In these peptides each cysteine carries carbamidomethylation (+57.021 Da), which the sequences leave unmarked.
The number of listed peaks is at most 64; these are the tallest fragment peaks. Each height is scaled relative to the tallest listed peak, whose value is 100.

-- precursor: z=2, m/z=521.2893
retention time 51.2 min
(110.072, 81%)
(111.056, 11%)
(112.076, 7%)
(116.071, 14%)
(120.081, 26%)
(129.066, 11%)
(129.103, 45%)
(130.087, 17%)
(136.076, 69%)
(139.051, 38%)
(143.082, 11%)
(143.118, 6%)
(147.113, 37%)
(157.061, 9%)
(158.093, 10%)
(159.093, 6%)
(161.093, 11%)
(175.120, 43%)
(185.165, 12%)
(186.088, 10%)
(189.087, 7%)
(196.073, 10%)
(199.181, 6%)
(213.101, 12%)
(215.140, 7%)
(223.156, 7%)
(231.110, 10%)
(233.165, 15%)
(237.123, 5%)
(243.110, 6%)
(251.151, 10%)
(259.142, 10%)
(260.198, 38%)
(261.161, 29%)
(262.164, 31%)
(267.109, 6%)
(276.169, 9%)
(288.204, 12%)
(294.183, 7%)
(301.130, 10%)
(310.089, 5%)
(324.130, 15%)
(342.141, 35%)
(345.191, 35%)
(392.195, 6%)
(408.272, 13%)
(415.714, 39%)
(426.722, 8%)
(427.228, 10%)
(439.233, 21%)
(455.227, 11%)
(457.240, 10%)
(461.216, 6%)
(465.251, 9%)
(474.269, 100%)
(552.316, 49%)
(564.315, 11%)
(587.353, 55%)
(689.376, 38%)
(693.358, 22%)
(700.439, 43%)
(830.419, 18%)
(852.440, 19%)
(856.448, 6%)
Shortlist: {"[Acetyl]-GGGQIIPTTR": 0.70}
Explained peaks:
a2	129.07
b2-H2O	139.05
b2	157.06
y1-NH3	158.09
y1	175.12
a3	186.09
b3-H2O	196.07
internal-GGQ	243.11
y2-NH3	259.14
y2	276.17
y5 2+	294.18
b4-H2O	324.13
b4	342.14
b5	455.23
y4-NH3	457.24
y4	474.27
y5	587.35
y6	700.44

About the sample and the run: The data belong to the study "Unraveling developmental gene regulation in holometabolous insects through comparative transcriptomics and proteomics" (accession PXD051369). The specimen is from Bombyx mori. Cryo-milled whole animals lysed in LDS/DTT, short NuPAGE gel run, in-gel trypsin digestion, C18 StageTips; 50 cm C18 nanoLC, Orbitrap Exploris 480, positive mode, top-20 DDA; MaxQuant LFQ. The proteins underwent trypsin digestion. Fragmentation was carried out by HCD, with Orbitrap Exploris 480 as the instrument.